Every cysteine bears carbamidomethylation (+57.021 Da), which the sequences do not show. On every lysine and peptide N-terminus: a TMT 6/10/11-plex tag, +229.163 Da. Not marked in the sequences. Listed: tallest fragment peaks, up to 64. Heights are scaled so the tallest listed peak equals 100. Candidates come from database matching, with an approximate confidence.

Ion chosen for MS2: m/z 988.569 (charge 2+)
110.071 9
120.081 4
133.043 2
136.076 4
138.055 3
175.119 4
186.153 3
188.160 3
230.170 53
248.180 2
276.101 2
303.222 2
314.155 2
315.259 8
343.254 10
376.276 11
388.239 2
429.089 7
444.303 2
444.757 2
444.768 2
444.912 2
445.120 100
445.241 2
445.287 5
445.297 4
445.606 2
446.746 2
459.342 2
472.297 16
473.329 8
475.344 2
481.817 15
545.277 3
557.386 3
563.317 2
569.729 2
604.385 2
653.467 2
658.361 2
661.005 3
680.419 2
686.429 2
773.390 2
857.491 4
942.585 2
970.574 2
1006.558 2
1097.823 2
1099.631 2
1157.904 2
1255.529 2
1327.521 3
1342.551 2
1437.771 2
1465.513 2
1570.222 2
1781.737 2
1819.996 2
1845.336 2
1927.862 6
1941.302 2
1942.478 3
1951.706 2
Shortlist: {"LEITGGGIESSVEVK": 0.99}
Matched intensity: 33% | Cleavages seen: 9 of 14 | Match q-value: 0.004 | Source protein: Testis-expressed protein 101 (TEX101, Q9BY14) | Species: Homo sapiens | Measured neutral mass: 1975.123 Da
Interpreted peaks: 376.276 -> y1 +K, 475.344 -> y2 +V, 604.385 -> y3 +E, 1006.558 -> y7, 343.254 -> b1 +L, 472.297 -> b2 +E, 686.429 -> b4 +IT, 857.491 -> b7 +GGG, 970.574 -> b8 +I, 1099.631 -> b9 +E, 315.259 -> a1, 444.303 -> a2, 557.386 -> a3, 942.585 -> a8, 230.170 -> intact tag

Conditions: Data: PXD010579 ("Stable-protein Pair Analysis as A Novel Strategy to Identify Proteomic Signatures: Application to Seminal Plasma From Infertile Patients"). Species sampled: Homo sapiens. Cell-free seminal plasma; reduction with TCEP, alkylation with IAA, acetone precipitation, trypsin digestion; TMT 10-plex labelling, C18 clean-up; nano-LC C18 320 min gradient on LTQ-Orbitrap Velos, positive mode, top-50 HCD MS2. Recorded for this sample: material: seminal plasma. The protein sample was treated with trypsin for digestion. Instrument: LTQ Orbitrap Velos (fragmentation by HCD).